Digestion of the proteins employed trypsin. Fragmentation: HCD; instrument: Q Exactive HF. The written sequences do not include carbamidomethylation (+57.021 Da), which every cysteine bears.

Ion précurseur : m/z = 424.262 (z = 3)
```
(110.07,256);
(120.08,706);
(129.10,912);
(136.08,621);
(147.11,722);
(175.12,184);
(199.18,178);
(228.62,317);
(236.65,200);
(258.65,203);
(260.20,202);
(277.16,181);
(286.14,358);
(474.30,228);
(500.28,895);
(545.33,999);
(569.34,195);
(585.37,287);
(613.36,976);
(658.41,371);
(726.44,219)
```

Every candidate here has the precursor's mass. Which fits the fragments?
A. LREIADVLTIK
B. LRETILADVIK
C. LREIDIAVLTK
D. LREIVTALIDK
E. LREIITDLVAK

Selected: B, LRETILADVIK.

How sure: secure
Annotated peaks: 129.10 (y1-H2O), 147.11 (y1), 260.20 (y2), 286.14 (internal ADV), 474.30 (y4), 500.28 (b4), 545.33 (y5), 585.37 (a5), 613.36 (b5), 658.41 (y6), 726.44 (b6)